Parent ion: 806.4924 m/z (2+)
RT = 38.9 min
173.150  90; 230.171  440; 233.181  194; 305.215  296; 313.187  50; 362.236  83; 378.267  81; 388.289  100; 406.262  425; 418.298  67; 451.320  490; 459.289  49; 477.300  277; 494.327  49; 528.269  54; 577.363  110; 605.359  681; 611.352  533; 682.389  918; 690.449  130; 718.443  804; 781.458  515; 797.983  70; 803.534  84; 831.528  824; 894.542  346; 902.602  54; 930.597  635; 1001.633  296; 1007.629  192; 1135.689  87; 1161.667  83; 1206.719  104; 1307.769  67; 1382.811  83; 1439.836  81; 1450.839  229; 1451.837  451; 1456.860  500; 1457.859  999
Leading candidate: (+304.21)-TAQLLVAC(+57.02)K(+304.21) - 0.99
Formula: C59[13C]14H128N14[15N]4O19S | Precursor error: +1.7 ppm | Share of listed intensity explained: 70% | Termini: one end was not made by the enzyme | Order taken from the database: none
Peak labels:
173.150  90 (?); 230.171  440 (?); 233.181  194 (?); 305.215  296 (intact tag); 313.187  50 (int AQL); 362.236  83 (?); 378.267  81 (a1); 388.289  100 (?); 406.262  425 (b1); 418.298  67 (?); 451.320  490 (y1); 459.289  49 (b2-18); 477.300  277 (b2); 494.327  49 (?); 528.269  54 (?); 577.363  110 (a3); 605.359  681 (b3); 611.352  533 (y2); 682.389  918 (y3); 690.449  130 (a4); 718.443  804 (b4); 781.458  515 (y4); 797.983  70 (parent-17^2+); 803.534  84 (a5); 831.528  824 (b5); 894.542  346 (y5); 902.602  54 (a6); 930.597  635 (b6); 1001.633  296 (b7); 1007.629  192 (y6); 1135.689  87 (y7); 1161.667  83 (b8); 1206.719  104 (y8); 1307.769  67 (?); 1382.811  83 (?); 1439.836  81 (?); 1450.839  229 (?); 1451.837  451 (?); 1456.860  500 (?); 1457.859  999 (?)

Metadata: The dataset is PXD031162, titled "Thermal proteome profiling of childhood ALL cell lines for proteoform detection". The sample comes from Homo sapiens. Thermal proteome profiling of 20 childhood B cell precursor acute lymphoblastic leukemia cell lines was used to detect functional proteoform groups from peptide melting curves and to link proteoform thermal stability to drug sensitivity. Each TMTpro 16-plex set combines eight heating temperatures (41–63 °C) of two cell lines and was deeply fractionated by HiRIEF before LC-MS/MS. Recorded for this sample: material: cells; health: childhood B cell precursor acute lymphoblastic leukemia; extract: soluble protein after heat treatment; fraction: 56. Protease used: trypsin. Tandem mass spectra were obtained on Q Exactive HF by means of HCD fragmentation.